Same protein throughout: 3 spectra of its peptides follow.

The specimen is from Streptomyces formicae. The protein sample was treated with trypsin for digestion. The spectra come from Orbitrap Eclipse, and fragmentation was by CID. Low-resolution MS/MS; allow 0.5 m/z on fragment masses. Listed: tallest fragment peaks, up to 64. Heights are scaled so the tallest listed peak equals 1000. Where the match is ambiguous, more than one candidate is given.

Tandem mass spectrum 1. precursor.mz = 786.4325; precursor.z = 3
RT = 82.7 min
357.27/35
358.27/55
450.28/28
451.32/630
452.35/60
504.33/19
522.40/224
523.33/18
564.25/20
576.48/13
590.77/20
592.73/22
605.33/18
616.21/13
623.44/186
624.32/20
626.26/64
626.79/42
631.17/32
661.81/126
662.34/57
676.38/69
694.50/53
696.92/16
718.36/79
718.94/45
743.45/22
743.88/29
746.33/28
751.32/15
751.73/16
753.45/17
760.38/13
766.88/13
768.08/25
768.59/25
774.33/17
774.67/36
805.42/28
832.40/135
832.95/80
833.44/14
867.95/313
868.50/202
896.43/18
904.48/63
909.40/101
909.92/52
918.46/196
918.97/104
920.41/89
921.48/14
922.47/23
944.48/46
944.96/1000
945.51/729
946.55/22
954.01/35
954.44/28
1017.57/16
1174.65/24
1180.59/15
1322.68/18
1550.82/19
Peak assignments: 451.32: y1+, 522.40: y2+, 623.44: y3+, 694.50: y4+, 922.47: y6+, 805.42: b6+, 920.41: b7+, 1180.59: b9+, 626.26: b10++, 1322.68: b11+, 661.81: b11++, 718.36: b12++, 1550.82: b13+, 832.40: b14++, 867.95: b15++, 918.46: b16++, 954.01: b17++, 676.38: y4-H2O+, 904.48: y6-H2O+, 768.08: y12-H2O++, 909.40: b16-H2O++, 944.96: b17-H2O++, 452.35: y1+ isotope, 523.33: y2+ isotope, 624.32: y3+ isotope, 921.48: b7+ isotope
Assignment: (+304.21)-AEASAADPYAALDLATAK(+304.21), 0.99

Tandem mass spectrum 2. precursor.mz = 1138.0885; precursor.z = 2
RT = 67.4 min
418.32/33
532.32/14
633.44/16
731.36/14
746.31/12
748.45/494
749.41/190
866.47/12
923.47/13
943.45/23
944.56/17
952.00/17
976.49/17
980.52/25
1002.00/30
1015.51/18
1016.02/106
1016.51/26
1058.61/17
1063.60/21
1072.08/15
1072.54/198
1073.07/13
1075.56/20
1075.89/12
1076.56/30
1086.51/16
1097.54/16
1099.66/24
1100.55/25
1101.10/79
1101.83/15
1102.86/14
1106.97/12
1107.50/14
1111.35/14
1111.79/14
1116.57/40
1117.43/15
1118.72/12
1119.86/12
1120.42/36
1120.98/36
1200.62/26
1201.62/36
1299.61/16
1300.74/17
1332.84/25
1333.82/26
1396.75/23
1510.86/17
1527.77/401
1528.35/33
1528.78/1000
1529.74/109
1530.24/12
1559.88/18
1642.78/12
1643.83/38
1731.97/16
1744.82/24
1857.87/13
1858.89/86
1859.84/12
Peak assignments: 943.45: y12+, 1099.66: y13+, 1200.62: y14+, 1527.77: y17+, 418.32: b1+, 748.45: b4+, 1075.56: b7+, 1332.84: b9+, 1072.54: b19++, 1100.55: b20++, 1058.61: b7-NH3+, 749.41: b4+ isotope, 944.56: y12+ isotope
Assignment: (+304.21)-LNTDPMVTRPETAGGGGALGG, 0.99

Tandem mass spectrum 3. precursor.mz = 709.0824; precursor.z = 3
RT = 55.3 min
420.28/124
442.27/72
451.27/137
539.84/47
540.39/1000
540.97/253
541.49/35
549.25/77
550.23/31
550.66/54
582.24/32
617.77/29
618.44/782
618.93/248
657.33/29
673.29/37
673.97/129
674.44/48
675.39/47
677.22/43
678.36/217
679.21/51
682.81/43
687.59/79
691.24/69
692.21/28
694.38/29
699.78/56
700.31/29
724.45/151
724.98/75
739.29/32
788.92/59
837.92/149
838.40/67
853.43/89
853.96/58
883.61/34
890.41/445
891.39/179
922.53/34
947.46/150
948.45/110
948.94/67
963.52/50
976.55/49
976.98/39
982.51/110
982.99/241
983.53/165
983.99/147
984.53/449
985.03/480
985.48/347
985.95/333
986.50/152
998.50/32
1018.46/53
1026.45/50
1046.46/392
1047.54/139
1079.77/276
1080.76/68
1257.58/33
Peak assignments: 451.27: y1+, 883.61: y2+, 1079.77: y4+, 540.39: y4++, 618.44: y6++, 724.45: y8++, 788.92: y9++, 853.43: y10++, 420.28: b1+, 549.25: b2+, 678.36: b3+, 890.41: b5+, 947.46: b6+, 1046.46: b7+, 837.92: b10++, 550.23: b2+ isotope, 679.21: b3+ isotope, 891.39: b5+ isotope, 948.45: b6+ isotope, 1047.54: b7+ isotope, 1080.76: y4+ isotope
Assignment: (+304.21)-DEEPDGVPVK(+304.21)K(+304.21), 0.99

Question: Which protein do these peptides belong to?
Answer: Ribosome hibernation promoting factor (hpf, A0A291Q904).

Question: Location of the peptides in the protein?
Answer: AEASAADPYAALDLATAK (71-88), DEEPDGVPVKK (133-143), LNTDPMVTRPETAGGGGALGG (210-230).

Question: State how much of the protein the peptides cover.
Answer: The peptides include 50 of the 230 residues of the protein (22%).